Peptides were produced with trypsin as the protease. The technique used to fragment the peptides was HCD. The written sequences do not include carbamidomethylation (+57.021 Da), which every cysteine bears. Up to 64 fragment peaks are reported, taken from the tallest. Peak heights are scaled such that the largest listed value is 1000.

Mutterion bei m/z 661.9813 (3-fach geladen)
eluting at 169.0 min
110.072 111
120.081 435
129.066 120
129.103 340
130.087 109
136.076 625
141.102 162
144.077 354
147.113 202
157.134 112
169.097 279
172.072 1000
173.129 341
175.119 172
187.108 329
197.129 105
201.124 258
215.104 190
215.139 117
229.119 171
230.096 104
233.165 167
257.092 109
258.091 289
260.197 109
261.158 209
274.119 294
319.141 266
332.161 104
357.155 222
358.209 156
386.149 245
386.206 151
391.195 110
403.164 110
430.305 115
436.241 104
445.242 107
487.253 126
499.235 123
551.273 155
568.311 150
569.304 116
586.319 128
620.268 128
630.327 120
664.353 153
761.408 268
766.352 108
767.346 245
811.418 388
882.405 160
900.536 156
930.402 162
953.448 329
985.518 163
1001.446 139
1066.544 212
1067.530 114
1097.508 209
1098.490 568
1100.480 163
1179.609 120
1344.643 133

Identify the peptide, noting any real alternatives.
[Carbamyl]-QFTPCQLLADHANSPNK
Certainty: firm

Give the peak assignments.
Imm-H: 110.07
Imm-F: 120.08
y1-H2O: 129.10
y1-NH3: 130.09
a1: 144.08
y1: 147.11
b1: 172.07
y2: 261.16
b2: 319.14
y3: 358.21
internal PCQ: 386.15
b3-NH3: 403.16
y4: 445.24
b4-H2O: 499.24
y6: 630.33
y8: 882.41
y9: 953.45
y11: 1179.61

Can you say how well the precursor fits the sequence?
Error in ppm: -2.4 (calculated m/z 661.9829).

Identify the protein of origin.
Trifunctional enzyme subunit alpha, mitochondrial (HADHA, P40939), residues 743 to 759.